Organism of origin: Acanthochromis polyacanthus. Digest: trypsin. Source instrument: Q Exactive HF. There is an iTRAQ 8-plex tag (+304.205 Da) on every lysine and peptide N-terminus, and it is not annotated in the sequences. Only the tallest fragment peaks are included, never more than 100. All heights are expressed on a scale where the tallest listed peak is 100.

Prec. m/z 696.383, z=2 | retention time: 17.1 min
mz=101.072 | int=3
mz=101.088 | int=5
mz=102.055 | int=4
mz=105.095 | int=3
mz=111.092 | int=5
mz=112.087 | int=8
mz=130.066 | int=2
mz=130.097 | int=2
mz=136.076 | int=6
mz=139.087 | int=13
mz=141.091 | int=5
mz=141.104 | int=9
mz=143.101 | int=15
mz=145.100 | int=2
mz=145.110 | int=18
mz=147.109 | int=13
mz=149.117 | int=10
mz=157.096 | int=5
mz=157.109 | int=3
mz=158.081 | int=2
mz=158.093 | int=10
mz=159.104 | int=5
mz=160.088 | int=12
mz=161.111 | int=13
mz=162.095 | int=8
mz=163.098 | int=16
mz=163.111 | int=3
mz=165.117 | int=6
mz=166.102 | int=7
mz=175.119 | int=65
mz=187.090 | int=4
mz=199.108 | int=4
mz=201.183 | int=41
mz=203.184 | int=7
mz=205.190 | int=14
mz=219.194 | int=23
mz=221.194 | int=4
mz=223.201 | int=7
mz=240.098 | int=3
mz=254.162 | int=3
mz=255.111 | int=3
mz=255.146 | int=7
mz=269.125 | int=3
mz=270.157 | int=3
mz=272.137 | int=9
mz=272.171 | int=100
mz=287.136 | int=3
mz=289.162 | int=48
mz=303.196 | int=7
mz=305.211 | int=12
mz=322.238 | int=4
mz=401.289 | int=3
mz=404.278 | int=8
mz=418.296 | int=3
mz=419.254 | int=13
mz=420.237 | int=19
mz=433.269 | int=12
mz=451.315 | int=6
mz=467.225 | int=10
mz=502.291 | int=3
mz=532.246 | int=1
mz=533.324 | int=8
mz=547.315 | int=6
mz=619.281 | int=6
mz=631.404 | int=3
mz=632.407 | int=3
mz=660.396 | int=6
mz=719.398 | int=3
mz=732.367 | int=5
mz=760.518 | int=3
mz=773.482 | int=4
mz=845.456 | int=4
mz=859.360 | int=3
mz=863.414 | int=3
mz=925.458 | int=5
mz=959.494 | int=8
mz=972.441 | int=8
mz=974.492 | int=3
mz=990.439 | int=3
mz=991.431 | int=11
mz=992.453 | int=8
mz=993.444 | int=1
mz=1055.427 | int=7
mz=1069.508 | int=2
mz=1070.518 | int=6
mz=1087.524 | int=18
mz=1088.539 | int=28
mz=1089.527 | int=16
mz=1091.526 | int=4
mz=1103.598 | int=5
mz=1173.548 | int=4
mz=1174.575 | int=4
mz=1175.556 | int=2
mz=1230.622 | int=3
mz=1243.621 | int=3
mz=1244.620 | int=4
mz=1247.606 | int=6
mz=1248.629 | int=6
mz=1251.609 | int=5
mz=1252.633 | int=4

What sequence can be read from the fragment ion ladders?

Since the precursor at m/z 696.383 has charge 2+, its neutral mass is 1390.751 Da.

y series, read from the C-terminus, beginning at water plus a proton (19.018):
y1 175.119: +156.101 = R
y2 289.162: +114.043 = N
y? 532.246: +243.084 = a mass that would fit D + Q, or E + N, or G + W
y? 619.281: +87.035 = S
y? 732.367: +113.086 = L/I
y? 845.456: +113.089 = L/I
y? 959.494: +114.038 = N
MH+ minus the last y ion: 432.26 = Q with the terminal +304.21

In the b series, reading runs from the N-terminus and begins at a proton (1.007):
b1 433.269: +432.262 = Q with the terminal +304.21
b2 547.315: +114.046 = N
b3 660.396: +113.081 = L/I
b4 773.482: +113.086 = L/I
b? 1103.598: +330.116 = an open gap
From the final b ion to the whole peptide (MH+ minus water): 270.15 = a mass that would fit N + R

Partial sequence: QNLLS<243.084>NR. Any L could be I.

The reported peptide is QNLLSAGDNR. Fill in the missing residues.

- AGD: calculated 243.086, observed 243.084
Peptide mass: 1390.747 Da (calculated).

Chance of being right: 99%
Identified fragments: immonium Q = 101.072, immonium R-NH3 = 112.087, y(1)-H2O = 157.109, y(1)-NH3 = 158.093, y(1) = 175.119, y(2)-NH3 = 272.137, y(2) = 289.162, intact tag = 305.211, b(1) = 433.269, y(5) = 532.246, b(2) = 547.315, y(6) = 619.281, a(3) = 632.407, b(3) = 660.396, y(7) = 732.367, b(4) = 773.482, y(8) = 845.456, y(9) = 959.494, b(8) = 1103.598